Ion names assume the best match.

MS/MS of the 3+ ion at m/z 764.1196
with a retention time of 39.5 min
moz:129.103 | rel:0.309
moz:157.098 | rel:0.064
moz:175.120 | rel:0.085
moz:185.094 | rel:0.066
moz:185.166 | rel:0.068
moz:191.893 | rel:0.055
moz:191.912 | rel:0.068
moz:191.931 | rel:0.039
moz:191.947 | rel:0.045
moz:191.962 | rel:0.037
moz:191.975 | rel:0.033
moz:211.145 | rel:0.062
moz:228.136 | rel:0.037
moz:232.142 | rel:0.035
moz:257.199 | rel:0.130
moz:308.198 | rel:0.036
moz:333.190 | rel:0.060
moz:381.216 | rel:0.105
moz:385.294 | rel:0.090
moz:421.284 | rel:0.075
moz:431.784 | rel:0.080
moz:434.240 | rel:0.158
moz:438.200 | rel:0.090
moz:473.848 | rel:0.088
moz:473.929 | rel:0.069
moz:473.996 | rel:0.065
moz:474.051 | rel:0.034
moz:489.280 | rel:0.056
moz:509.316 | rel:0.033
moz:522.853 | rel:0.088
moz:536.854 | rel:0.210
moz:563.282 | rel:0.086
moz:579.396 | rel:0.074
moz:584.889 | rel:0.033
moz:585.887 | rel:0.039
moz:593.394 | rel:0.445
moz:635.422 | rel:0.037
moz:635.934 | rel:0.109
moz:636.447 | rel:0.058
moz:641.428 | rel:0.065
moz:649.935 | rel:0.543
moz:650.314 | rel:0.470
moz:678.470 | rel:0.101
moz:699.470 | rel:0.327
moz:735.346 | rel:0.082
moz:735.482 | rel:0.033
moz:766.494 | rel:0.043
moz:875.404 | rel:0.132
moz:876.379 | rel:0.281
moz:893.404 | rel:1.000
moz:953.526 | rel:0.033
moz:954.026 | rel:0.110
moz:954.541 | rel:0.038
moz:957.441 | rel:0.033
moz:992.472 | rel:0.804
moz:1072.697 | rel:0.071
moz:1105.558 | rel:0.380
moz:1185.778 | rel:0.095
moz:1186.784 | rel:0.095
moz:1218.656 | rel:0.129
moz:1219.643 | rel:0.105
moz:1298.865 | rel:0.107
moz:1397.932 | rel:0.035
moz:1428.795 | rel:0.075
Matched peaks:
- y1 +R, 175.120
- y2 +G, 232.142
- y3 +T, 333.190
- y4 +T, 434.240
- y5 +E, 563.282
- y6 +S, 650.314
- y8 +QD, 893.404
- y9 +V, 992.472
- y10 +L, 1105.558
- y18²⁺, 953.526
- b2 +KK, 257.199
- b2²⁺, 129.103
- b3 +K, 385.294
- b5 +PP, 579.396
- b6 +V, 678.470
- b8²⁺ +SP, 431.784
- b10 +PL, 1072.697
- b10²⁺, 536.854
- b11 +L, 1185.778
- b11²⁺, 593.394
- b12 +L, 1298.865
- b12²⁺, 649.935
- b13 +V, 1397.932
- b13²⁺, 699.470
- y8-NH3, 876.379
- y8-H2O²⁺, 438.200
- b12-NH3²⁺, 641.428
- SP-CO internal, 157.098
- SP internal, 185.094
- PL internal, 211.145
- VQ internal, 228.136
- PPL internal, 308.198
- PPVS internal, 381.216
- PPLL internal, 421.284
- b11 M+1, 1186.784
Candidates, best first:
#1 KKKPPVSPPLLLVQDSETTGR (secure, 99%)
Chemical formula: C102H176N28O31 | Calculated mass: 2289.3056 Da | Mass error: +13.7 ppm | Cleavages seen: 15 of 20 | Protein match: Structure-specific endonuclease subunit SLX4 (SLX4, Q8IY92) | Location: 461-481 | Neutral mass: 2289.337 Da

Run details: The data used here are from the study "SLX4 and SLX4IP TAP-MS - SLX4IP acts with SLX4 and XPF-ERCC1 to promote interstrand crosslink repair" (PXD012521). The sample material stems from Homo sapiens. Sample details: strain: HEK293T; material: cells; treatment: untreated; extract: tandem affinity purification (streptavidin and S-protein beads). Protein digestion was performed with trypsin. Tandem mass spectra were obtained on Q Exactive by means of HCD fragmentation.